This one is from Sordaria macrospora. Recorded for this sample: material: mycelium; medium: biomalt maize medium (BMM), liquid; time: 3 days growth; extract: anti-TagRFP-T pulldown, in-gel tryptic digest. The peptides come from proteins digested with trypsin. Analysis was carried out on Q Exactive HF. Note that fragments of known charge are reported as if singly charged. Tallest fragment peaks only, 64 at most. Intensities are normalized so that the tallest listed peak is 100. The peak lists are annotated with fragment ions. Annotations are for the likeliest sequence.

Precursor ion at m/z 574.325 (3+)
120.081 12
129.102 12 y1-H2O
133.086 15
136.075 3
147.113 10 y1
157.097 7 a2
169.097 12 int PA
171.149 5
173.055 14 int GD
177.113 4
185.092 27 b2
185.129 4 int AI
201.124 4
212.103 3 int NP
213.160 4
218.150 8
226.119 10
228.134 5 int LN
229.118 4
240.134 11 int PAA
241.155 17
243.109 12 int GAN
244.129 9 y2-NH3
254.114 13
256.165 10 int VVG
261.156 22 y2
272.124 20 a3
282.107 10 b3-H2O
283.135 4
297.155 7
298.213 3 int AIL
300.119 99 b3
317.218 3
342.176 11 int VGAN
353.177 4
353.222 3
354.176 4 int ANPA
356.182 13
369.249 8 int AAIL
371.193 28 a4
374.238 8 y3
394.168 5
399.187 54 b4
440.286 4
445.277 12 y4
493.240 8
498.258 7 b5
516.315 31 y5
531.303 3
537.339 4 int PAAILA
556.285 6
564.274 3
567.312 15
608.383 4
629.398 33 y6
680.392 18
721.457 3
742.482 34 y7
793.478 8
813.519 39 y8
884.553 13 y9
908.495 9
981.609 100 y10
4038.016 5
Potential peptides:
1. (+27.99)-VGDVVGANPAAILAALNK (confidence 90%)
Modifications: formylation on the N-terminus; Formula: C76H129N21O24; Share of listed intensity explained: 75%; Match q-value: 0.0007; From protein: Thioredoxin domain-containing protein (SMACR_04684, A0A8S8ZNI7); Precursor neutral mass: 1719.953 Da; Residues the ladder does not order: V1-G2, G6-N8